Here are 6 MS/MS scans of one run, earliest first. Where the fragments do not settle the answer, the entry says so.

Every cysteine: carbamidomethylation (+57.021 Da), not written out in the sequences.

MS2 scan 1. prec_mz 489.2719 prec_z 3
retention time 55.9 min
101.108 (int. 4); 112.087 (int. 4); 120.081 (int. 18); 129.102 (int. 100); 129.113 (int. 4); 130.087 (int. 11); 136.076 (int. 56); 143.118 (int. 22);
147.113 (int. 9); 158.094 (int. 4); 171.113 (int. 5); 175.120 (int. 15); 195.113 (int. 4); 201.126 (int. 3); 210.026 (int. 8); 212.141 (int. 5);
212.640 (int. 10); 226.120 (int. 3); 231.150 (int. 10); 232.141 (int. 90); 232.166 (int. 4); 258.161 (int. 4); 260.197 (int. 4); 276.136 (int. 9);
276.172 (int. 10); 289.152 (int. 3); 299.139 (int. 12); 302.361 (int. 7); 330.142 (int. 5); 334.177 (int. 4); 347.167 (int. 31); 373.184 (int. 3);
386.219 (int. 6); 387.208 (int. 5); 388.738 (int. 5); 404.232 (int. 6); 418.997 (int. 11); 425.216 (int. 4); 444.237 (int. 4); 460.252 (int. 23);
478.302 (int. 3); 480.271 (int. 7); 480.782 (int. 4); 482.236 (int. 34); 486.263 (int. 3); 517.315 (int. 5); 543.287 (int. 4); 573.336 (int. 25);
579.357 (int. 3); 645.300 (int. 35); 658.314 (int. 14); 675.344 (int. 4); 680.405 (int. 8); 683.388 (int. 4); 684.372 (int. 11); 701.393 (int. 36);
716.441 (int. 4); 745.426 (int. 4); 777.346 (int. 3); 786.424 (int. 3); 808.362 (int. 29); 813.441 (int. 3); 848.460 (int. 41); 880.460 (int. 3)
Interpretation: RESLGDKTTAFLK (prob. 90%)
Modified residues: none; Precursor error: +0.2 ppm; Explained intensity: 24%; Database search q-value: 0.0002; Protein's organism: Saccharomyces cerevisiae
Labelled peaks: y1-H2O 129.102, Imm-F 120.081, b6 658.314, y1-NH3 130.087, y1 147.113, y6 680.405, b8++ 444.237, Imm-K 101.108, Imm-R-NH3 112.087, b5 543.287, a2 258.161, a1 129.113, y2 260.197, b7 786.424, b4 486.263, y5 579.357, y4 478.302, b3 373.184
Apparently also in the isolation window: GLYYGSYR (2+), giving b2 171.113, y1 175.120, b3 334.177, y3 425.216, y4 482.236, y5 645.300, y6 808.362

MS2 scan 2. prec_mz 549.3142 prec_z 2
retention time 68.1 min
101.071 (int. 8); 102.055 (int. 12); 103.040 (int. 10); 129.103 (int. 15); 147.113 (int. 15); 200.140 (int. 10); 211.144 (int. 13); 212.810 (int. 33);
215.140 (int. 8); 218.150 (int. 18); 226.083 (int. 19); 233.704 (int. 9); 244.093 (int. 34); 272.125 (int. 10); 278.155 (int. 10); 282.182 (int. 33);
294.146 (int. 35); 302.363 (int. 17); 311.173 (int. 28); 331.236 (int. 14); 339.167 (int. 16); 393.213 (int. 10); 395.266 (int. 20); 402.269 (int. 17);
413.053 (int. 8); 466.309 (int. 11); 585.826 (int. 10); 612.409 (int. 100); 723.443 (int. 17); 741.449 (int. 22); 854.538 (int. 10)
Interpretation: ENIEPLAIAK (prob. 99%)
Modified residues: none; Precursor error: +0.9 ppm; Explained intensity: 65%; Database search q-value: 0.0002; Protein's organism: Saccharomyces cerevisiae
Labelled peaks: y6 612.409, b2 244.093, int PLA 282.182, y7 741.449, int PLAI 395.266, b2-H2O 226.083, y2 218.150, y4 402.269, y7-H2O 723.443, b3-H2O 339.167, y1 147.113, y1-H2O 129.103, y3 331.236, int PL 211.144, a1 102.055, y8 854.538, y2-H2O 200.140

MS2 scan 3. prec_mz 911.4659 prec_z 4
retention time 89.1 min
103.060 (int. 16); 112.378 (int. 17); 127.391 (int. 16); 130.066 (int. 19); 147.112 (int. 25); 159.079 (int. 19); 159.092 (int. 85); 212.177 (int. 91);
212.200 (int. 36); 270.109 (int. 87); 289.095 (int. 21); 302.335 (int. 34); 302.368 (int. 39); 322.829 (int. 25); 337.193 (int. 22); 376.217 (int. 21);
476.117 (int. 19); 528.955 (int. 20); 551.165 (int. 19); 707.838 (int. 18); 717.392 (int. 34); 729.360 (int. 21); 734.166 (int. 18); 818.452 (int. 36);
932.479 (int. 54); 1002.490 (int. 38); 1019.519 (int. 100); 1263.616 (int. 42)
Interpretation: DGPLSTNVEAKLNDKQTGLGLTQGWSNTNNLQTK (prob. 60%)
Labelled peaks: y9 1019.519, b3 270.109, Imm-W 159.092, y8 932.479, y9-NH3 1002.490, y7 818.452, y6 717.392, y1 147.112, y3 376.217, int TG 159.079

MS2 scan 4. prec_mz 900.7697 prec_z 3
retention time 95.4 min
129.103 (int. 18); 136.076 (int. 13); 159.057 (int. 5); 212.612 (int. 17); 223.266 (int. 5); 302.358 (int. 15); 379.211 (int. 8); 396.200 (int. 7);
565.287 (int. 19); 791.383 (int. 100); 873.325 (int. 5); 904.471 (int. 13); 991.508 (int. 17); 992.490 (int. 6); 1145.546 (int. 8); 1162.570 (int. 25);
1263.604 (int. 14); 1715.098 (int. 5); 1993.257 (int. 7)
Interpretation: IKNLEM(+15.99)GCYLAQTGNSLPEWGFR (prob. 90%)
Modified residues: oxidation on M6; Precursor error: +1.4 ppm; Explained intensity: 73%; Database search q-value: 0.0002; Protein's organism: Saccharomyces cerevisiae
Labelled peaks: y6 791.383, y10 1162.570, y4 565.287, y8 991.508, y11 1263.604, y7 904.471, Imm-Y 136.076, y10-NH3 1145.546, y3 379.211, y6++ 396.200

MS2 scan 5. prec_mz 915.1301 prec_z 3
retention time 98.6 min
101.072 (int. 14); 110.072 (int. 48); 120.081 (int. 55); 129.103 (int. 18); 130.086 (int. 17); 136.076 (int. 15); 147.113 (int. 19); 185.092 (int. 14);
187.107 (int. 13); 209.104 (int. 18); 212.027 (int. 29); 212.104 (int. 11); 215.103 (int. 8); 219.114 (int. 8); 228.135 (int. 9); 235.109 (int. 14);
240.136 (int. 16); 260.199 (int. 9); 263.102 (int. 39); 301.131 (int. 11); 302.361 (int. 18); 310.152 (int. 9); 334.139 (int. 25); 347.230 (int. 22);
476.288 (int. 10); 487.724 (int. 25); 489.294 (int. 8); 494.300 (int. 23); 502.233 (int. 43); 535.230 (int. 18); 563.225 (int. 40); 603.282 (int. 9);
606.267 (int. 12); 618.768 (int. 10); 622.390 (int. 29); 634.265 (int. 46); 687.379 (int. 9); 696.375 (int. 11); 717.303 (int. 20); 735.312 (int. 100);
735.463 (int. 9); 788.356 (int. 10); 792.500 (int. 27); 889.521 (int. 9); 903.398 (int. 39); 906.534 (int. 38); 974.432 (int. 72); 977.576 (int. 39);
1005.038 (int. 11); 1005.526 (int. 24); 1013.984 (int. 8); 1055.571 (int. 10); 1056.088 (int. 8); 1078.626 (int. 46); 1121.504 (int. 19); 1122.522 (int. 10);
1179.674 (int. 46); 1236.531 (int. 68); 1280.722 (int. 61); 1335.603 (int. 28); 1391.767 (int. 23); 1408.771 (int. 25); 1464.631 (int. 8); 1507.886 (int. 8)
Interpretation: DFYHATPAAFDVQTTTANGIKFSLK (prob. 99%)
Modified residues: none; Precursor error: +1.1 ppm; Explained intensity: 89%; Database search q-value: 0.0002; Protein's organism: Saccharomyces cerevisiae
Labelled peaks: b6 735.312, b9 974.432, b11 1236.531, y12 1280.722, Imm-F 120.081, Imm-H 110.072, b5 634.265, y11 1179.674, y10 1078.626, int PAAFD 502.233, b4 563.225, y9 977.576, b2 263.102, b8 903.398, y8 906.534, y5 622.390, b12 1335.603, y7 792.500, b9++ 487.724, int AFD 334.139, y13 1408.771, y13-NH3 1391.767, y4 494.300, y3 347.230, b6-H2O 717.303, b10 1121.504, y1 147.113, y1-H2O 129.103, a4 535.230, int HA 209.104, y1-NH3 130.086, int PAA 240.136, Imm-Y 136.076, a2 235.109, Imm-Q 101.072, int DV-CO 187.107, a5 606.267, y19++ 1005.038, int YH 301.131, y13-NH3++ 696.375, y20++ 1055.571, b11++ 618.768, y4-H2O 476.288, y2 260.199, y6 735.463, int HAT 310.152, y8-NH3 889.521, int VQ 228.135, int AF 219.114, int DV 215.103, y9++ 489.294

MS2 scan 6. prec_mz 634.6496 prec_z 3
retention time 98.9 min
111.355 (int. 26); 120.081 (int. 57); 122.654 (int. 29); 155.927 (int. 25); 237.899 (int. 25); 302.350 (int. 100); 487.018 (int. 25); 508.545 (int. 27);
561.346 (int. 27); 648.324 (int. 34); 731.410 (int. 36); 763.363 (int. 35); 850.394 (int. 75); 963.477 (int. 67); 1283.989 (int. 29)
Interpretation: M(+15.99)SFLPSFILSDESKER (prob. 90%)
Modified residues: oxidation on M1; Precursor error: +1.5 ppm; Explained intensity: 43%; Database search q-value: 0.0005; Protein's organism: Saccharomyces cerevisiae
Labelled peaks: y7 850.394, y8 963.477, Imm-F 120.081, y6 763.363, y5 648.324

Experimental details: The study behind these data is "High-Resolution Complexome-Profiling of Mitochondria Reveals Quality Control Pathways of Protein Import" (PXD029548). Organism(s): Saccharomyces cerevisiae. Sample details: material: isolated mitochondria; extract: digitonin-solubilised protein complexes, blue native gel slice; fraction: gel slice 113. Proteins were proteolysed with trypsin. Spectrometer: Orbitrap Exploris 480.